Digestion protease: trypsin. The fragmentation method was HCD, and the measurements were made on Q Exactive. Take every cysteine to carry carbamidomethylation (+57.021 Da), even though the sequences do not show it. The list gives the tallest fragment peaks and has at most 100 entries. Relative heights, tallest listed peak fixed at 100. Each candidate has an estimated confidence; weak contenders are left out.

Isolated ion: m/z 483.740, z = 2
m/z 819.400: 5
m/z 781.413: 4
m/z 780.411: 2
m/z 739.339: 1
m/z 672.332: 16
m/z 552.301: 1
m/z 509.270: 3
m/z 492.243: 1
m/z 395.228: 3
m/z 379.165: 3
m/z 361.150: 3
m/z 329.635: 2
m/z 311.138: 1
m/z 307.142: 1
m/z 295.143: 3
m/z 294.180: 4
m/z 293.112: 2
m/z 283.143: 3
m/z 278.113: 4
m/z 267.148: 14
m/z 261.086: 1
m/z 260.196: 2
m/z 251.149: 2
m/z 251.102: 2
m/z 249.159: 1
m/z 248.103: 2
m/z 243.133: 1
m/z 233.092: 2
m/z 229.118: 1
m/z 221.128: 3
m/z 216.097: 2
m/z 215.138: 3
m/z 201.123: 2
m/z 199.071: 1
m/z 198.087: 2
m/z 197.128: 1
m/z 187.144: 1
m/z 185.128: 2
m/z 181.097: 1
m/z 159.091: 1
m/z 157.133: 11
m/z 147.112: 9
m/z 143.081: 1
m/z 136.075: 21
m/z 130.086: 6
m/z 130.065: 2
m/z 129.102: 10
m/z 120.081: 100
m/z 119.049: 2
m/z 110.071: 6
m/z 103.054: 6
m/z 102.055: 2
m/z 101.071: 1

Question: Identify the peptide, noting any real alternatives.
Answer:
1. FFYNTFK | 0.99

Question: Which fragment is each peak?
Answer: y_1 147.112, y_2 294.180, y_3 395.228, y_4 509.270, y_5 672.332, y_6 819.400, b_2 295.143, y_1-H2O 129.102, y_1-NH3 130.086, y_4-NH3 492.243, a_2 267.148, NT-H2O internal 198.087, NT internal 216.097, YN internal 278.113, FY-CO internal 283.143, FY internal 311.138, F immonium 120.081, Y immonium 136.075

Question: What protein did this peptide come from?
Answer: Bm9751 (Bm9751, A0A1I9G6X3), residues 107 to 113.